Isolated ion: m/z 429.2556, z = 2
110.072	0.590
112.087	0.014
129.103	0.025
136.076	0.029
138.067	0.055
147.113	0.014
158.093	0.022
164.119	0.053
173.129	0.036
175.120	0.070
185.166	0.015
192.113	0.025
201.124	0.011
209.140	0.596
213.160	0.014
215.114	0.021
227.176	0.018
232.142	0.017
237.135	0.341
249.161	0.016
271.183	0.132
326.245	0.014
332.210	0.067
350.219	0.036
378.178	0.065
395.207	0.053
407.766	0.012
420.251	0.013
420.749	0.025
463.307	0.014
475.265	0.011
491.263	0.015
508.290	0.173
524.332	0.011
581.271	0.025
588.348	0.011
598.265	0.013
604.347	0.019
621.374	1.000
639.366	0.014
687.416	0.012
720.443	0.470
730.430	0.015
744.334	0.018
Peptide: HVILYGR, probability 0.99
Mods: none
Precursor error: +5.5 ppm
Explained intensity: 87%
Backbone bonds with an ion: 6 of 6
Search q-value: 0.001
Ions assigned:
* 175.120 = y1
* 232.142 = y2
* 395.207 = y3
* 508.290 = y4
* 621.374 = y5
* 720.443 = y6
* 237.135 = b2
* 350.219 = b3
* 463.307 = b4
* 158.093 = y1-17
* 215.114 = y2-17
* 378.178 = y3-17
* 491.263 = y4-17
* 604.347 = y5-17
* 332.210 = b3-18
* 209.140 = a2
* 420.251 = parent-18^2
* 185.166 = int. VI-28
* 213.160 = int. VI
* 227.176 = int. IL
* 326.245 = int. VIL
* 110.072 = imm H
* 112.087 = imm R-17
* 136.076 = imm Y

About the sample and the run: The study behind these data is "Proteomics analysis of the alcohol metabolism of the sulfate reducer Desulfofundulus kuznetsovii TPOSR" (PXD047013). Organism(s): Desulfofundulus sp. TPOSR. The sample: strain: TPOSR (DSM 110707); genome: GCF_011393055.1; material: cells; treatment: lactate (20 mM) as electron donor; time: mid-exponential phase. Protease for the digest: trypsin. Acquisition details: instrument Orbitrap Exploris 480, fragmentation HCD.